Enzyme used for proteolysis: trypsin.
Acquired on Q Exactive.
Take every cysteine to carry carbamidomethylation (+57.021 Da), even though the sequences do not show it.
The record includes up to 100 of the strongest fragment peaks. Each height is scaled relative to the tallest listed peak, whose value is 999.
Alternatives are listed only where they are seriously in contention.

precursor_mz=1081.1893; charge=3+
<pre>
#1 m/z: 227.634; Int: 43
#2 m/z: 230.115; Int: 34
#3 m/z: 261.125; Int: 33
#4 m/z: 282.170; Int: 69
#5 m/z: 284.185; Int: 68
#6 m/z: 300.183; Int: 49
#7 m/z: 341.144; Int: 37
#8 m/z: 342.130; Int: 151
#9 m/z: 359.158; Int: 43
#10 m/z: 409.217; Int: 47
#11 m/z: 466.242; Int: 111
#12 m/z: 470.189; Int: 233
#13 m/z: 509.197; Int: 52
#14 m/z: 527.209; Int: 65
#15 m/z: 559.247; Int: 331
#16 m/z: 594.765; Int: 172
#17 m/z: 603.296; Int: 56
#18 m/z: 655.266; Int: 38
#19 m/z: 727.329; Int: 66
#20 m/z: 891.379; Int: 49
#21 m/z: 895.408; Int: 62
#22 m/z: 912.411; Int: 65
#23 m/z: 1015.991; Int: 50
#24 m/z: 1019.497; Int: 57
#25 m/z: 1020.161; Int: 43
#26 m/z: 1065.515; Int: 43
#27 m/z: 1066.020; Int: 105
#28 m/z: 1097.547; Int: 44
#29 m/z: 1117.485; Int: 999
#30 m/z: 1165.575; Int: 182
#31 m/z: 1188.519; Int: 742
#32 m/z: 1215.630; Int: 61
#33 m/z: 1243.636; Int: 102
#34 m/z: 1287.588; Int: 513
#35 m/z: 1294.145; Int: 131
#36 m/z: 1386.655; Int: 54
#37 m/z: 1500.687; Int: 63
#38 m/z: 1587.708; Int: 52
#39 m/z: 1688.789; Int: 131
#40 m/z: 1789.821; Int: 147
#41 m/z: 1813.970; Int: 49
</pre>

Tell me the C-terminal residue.
It is arginine (R).

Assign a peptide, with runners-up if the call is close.
GGAPDEQTGVSLVAGLTTSNVVAPECQHGFSR
ID confidence: very high
Not ruled out: n/a

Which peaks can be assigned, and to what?
int. QT	230.115
int. GAPD	341.144
int. PDE	342.130
int. EQT	359.158
y3	409.217
y4	466.242
int. PDEQ	470.189
b6-H2O	509.197
b6	527.209
y9++	559.247
y10++	594.765
y5	603.296
b7	655.266
y7	891.379
y16++	895.408
b10	912.411
y19++	1015.991
y29+++	1019.497
y20++	1065.515
y20++ iso1	1066.020
y9	1117.485
y22++	1165.575
y10	1188.519
y24++	1243.636
y11	1287.588
y25++	1294.145
y12	1386.655
y13	1500.687
y14	1587.708
y15	1688.789
y16	1789.821